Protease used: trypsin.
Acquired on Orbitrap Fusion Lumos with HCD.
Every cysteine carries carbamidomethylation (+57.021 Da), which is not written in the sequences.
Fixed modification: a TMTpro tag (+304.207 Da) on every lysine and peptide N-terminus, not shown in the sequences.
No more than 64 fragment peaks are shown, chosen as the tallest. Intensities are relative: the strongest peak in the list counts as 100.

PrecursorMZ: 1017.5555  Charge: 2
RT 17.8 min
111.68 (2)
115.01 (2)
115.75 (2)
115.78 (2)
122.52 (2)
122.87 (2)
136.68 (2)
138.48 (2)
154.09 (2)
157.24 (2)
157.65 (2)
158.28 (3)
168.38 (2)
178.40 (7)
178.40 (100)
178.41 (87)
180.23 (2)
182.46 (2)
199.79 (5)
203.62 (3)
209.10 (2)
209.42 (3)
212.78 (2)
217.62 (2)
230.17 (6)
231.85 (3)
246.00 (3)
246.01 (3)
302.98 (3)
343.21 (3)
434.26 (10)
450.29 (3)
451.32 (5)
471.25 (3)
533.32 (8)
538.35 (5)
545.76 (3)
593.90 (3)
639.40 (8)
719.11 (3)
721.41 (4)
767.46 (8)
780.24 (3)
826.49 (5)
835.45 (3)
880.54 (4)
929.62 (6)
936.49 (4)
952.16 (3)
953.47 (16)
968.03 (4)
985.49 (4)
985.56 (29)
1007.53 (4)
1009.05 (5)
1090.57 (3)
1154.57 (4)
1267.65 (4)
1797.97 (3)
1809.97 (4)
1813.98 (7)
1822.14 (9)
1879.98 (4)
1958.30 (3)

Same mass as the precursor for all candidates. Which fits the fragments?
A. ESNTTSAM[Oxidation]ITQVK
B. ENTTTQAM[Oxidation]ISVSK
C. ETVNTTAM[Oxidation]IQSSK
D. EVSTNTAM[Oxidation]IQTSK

The answer is D, EVSTNTAM[Oxidation]IQTSK.

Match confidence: firm
Identified fragments:
985.56	precursor-CH4SO(2+)
434.26	b1
767.46	y4
639.40	y3
533.32	b2
451.32	y1
538.35	y2
1009.05	precursor-NH3(2+)
936.49	b6
880.54	y5
1154.57	b8
1007.53	b7
1267.65	b9
721.41	b4
1090.57	b8-CH4SO
835.45	b5